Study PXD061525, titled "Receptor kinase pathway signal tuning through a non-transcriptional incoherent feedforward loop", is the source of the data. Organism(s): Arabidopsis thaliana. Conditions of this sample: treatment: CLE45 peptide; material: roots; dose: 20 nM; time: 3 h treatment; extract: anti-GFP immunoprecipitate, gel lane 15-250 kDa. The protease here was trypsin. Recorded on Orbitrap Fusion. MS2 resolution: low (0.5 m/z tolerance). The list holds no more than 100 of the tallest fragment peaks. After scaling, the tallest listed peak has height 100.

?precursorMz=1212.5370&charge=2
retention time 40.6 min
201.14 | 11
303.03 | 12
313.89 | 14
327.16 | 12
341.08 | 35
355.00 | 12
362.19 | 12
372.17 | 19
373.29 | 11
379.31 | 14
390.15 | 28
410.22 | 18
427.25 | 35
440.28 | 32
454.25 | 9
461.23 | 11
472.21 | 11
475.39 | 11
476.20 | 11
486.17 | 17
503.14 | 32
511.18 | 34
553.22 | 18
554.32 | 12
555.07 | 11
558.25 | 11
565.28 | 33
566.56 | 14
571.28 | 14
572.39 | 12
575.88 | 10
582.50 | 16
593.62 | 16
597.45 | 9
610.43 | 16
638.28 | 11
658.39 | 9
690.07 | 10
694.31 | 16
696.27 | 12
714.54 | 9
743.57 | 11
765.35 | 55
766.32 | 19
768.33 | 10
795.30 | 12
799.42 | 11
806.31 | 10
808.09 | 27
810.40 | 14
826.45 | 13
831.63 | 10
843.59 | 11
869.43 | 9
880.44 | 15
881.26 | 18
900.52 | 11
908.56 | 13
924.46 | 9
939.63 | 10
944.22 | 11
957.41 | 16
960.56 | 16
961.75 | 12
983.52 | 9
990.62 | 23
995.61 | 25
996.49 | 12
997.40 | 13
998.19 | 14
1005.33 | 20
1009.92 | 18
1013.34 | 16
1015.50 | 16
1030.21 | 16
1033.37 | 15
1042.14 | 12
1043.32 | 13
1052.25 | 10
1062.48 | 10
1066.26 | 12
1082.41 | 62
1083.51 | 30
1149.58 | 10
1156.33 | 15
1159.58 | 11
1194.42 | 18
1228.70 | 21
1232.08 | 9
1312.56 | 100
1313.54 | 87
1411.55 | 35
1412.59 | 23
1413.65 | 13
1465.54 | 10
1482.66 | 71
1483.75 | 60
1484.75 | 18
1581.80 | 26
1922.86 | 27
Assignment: ISGNMPNEVAVTESDDAEGEGFR (99%)
Modifications: none | Theoretical neutral mass: 2423.0547 Da | Mass error: +2.0 ppm | Bond coverage: 13 of 22 | Observed mass: 2423.059 Da | Residues the ladder does not order: I1-S2, G3-N4, P6-E8, T12-E13, S14-D15, G19-E20, G21-R23
Peak identities:
ion	m/z
y3	379.31
y5	565.28
y6	694.31
y7	765.35
y8	880.44
y10	1082.41
y12	1312.56
y13	1411.55
y14	1482.66
y15	1581.80
b2	201.14
b4	372.17
b5	503.14
b10	1013.34
y3-NH3	362.19
y11-NH3	1194.42
b5-NH3	486.17
b7-H2O	696.27
b9-H2O	924.46
y7 M+1	766.32
y10 M+1	1083.51
y12 M+1	1313.54
y14 M+1	1483.75